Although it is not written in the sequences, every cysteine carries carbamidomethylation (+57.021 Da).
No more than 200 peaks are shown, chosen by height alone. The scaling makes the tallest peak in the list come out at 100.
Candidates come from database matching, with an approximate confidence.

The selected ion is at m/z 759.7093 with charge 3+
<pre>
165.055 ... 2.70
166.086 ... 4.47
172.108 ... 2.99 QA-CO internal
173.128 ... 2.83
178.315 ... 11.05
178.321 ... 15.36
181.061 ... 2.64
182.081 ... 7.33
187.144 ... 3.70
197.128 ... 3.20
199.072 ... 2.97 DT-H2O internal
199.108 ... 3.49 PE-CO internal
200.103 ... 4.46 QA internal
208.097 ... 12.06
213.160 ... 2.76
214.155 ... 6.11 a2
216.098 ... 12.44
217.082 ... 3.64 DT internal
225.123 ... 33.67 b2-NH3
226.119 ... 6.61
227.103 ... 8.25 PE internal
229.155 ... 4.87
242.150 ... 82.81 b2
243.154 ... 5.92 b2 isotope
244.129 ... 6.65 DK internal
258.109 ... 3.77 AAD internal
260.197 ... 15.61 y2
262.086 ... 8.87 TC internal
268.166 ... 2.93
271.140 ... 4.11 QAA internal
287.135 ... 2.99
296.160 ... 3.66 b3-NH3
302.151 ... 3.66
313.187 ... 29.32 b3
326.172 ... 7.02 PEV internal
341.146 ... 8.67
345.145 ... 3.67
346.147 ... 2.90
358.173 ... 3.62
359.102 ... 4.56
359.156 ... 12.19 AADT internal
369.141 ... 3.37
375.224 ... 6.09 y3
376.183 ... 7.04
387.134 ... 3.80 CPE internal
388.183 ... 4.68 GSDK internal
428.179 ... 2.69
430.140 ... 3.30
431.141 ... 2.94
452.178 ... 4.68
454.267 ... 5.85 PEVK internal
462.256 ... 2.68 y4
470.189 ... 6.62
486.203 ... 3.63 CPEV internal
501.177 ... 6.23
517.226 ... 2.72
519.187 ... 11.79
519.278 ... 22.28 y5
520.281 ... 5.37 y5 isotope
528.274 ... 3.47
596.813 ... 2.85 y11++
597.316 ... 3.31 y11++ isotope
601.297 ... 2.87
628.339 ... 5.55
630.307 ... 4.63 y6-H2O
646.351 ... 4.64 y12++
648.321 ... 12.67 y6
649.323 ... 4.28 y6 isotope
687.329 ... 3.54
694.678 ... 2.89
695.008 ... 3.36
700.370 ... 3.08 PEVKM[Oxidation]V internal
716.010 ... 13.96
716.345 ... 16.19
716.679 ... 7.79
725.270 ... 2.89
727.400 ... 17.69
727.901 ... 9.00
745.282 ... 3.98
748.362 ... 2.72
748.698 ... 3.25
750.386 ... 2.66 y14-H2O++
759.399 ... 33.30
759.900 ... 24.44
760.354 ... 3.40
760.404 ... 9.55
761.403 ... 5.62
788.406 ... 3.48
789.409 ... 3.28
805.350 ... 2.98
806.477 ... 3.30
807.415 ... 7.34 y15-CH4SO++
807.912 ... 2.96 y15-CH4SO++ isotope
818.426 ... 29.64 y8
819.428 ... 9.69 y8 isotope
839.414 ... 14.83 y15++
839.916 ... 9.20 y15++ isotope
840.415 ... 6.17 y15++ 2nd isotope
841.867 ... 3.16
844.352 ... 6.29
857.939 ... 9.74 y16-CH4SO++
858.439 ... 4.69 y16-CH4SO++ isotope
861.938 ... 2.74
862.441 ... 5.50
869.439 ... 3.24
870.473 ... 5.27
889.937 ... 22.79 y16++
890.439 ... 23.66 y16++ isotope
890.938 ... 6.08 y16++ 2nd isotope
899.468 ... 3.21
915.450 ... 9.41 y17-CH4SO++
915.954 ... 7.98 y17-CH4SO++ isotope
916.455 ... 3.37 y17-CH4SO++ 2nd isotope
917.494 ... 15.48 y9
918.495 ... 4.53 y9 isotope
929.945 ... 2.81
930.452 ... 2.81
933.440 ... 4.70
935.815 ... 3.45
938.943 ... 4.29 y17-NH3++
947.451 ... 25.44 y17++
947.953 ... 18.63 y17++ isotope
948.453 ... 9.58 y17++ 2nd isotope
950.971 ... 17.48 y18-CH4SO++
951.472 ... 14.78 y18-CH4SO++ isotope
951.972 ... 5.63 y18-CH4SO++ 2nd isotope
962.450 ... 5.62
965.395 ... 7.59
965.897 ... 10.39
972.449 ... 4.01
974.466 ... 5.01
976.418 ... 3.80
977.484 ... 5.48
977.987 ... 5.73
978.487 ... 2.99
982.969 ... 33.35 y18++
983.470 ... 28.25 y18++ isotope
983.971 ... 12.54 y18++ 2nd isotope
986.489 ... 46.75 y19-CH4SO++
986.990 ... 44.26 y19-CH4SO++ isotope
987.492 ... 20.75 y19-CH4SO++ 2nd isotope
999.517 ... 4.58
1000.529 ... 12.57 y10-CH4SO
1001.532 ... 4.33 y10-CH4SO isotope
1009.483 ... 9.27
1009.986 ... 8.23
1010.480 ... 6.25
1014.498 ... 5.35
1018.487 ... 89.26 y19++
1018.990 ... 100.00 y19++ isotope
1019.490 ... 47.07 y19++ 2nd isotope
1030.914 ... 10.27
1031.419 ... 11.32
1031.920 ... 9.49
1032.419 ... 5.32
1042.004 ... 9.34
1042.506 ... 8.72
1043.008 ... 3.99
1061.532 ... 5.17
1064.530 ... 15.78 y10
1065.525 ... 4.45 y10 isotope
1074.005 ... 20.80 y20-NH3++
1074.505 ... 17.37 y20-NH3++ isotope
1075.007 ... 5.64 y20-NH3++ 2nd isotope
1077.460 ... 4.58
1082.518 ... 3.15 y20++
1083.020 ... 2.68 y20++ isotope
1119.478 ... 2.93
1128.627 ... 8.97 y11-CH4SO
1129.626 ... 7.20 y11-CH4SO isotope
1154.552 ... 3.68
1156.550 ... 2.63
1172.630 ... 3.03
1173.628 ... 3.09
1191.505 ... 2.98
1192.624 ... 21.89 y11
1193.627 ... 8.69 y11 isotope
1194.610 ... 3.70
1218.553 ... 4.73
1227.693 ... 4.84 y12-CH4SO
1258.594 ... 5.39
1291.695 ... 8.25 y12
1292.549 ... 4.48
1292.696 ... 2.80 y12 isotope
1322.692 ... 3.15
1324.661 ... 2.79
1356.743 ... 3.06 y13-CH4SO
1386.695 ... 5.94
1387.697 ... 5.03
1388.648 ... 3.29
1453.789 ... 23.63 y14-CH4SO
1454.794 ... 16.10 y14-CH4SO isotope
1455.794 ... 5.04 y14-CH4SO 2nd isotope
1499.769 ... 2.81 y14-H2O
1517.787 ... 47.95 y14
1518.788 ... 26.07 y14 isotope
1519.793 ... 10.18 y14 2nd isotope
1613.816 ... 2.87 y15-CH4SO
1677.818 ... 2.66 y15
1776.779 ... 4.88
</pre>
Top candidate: LQAADTCPEVKM[Oxidation]VGLEGSDKL
Assignment confidence: 0.99
Mods: oxidation on M12
Molecular formula: C95H161N25O35S2
Error: +1.4 ppm
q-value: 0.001
Protein match: Ficolin-2 (FCN2, Q15485)
Protein's organism: Homo sapiens
Measured neutral mass: 2276.106 Da
Termini: one end was not made by the enzyme

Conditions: The sample material stems from Homo sapiens. Experimental condition: method: Orbitrap Fusion Lumos, chymotrypsin digest, EThcD. Protein digestion was performed with chymotrypsin. Precursors were fragmented using HCD.